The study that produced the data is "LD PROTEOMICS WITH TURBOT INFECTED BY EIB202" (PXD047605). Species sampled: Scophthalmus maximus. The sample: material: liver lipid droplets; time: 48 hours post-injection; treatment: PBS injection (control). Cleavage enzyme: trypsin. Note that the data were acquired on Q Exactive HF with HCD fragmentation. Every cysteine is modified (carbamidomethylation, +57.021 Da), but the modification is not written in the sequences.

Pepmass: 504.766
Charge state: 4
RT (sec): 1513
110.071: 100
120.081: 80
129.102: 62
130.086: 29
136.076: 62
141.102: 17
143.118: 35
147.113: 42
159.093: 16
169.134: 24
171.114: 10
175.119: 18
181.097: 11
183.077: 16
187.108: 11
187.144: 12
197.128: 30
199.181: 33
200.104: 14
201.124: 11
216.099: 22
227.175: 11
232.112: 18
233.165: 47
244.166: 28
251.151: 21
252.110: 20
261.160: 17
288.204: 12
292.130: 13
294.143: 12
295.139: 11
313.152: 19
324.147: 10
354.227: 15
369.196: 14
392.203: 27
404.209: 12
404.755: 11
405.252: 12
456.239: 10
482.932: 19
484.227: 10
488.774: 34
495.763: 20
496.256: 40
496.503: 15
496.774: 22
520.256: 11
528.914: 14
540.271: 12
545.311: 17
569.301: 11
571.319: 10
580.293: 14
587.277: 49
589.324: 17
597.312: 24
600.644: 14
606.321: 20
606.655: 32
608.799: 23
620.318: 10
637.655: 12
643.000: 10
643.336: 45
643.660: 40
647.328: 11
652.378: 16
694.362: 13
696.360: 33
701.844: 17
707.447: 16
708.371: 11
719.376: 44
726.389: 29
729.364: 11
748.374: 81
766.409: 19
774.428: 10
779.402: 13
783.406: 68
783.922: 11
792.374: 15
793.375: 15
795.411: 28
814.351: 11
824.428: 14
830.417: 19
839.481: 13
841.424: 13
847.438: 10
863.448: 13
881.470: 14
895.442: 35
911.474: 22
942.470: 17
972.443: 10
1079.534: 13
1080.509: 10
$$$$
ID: AQNHFDTIIHLHTNNIK
Confidence: confident, 99%
Mods: none
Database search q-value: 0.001
Observed mass: 2015.035 Da
Peak assignments: immonium H = 110.071; immonium F = 120.081; y1-18 = 129.102; y1 = 147.113; y8^2+ = 488.774; y15^3+ 13C = 606.655; y1-17 = 130.086; y6 = 726.389; y15^3+ = 606.321; y5 = 589.324; y9^2+ = 545.311; b2-17 = 183.077; y11^2+ = 652.378; b2 = 200.104; b10-18^2+ = 580.293; y7 = 839.481; y6-18 = 708.371; b7 = 814.351; y5-18 = 571.319; y13-18^2+ = 774.428